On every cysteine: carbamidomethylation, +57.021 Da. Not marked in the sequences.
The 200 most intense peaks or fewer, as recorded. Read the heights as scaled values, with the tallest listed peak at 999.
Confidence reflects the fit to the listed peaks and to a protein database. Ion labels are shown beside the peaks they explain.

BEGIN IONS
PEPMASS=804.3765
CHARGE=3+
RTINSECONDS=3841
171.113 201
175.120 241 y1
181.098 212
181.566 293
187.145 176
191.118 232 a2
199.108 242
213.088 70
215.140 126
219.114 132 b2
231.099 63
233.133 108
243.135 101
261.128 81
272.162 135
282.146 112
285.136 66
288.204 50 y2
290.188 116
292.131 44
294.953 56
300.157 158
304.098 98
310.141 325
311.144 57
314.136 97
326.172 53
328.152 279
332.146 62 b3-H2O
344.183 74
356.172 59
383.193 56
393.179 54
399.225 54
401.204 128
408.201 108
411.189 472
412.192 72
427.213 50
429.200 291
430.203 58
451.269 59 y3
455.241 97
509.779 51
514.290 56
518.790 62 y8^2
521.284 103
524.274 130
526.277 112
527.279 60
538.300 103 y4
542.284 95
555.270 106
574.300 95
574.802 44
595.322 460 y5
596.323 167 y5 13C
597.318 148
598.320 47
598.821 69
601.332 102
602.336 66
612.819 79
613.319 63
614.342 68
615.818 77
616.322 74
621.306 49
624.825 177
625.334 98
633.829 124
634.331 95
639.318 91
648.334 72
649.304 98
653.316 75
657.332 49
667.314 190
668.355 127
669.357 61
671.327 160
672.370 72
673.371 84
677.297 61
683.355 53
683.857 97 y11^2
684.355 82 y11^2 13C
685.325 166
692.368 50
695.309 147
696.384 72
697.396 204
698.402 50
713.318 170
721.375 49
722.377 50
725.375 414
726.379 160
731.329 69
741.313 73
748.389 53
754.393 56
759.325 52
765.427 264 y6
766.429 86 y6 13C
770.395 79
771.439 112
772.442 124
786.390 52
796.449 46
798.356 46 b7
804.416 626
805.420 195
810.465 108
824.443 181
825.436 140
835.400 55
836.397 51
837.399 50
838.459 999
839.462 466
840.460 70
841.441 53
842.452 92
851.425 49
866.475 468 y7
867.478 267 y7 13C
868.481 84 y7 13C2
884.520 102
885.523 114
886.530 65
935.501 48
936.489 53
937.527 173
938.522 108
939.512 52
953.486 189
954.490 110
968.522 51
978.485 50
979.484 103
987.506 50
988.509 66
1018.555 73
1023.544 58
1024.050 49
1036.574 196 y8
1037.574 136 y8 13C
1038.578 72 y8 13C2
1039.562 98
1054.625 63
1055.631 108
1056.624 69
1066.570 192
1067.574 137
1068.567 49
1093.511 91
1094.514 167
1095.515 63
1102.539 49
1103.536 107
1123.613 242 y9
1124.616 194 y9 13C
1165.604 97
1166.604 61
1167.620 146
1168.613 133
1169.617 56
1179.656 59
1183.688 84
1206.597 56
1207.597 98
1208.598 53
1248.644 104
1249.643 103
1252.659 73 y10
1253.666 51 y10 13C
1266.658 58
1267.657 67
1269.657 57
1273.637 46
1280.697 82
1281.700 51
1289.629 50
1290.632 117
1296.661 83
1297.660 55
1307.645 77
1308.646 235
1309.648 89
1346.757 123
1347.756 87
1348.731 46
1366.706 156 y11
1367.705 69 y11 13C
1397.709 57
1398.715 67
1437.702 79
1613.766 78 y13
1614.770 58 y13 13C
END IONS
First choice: AFMGDYLSCNESK(+42.01)TK(+42.01)GSYIR
Probability correct: 0.90
Other contenders: none in contention
Modifications: acetylation on K13 and acetylation on K15
Molecular formula: C104H159N27O35S2
Error: +5.9 ppm
Explained intensity: 18%
Bond coverage: 13 of 19
Protein match: Myosin-3 (MYO3, P36006)
Protein positions: 783-802
Neutral mass: 2410.108 Da
Residues the ladder does not order: A1-F2, M3-L7, S8-C9

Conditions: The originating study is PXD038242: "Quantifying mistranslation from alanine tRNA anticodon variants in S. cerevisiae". The sample was sourced from Saccharomyces cerevisiae. Conditions of this sample: material: cells; medium: medium lacking leucine and uracil. Digested with trypsin. Instrument used: Orbitrap Eclipse. Fragmentation used: HCD.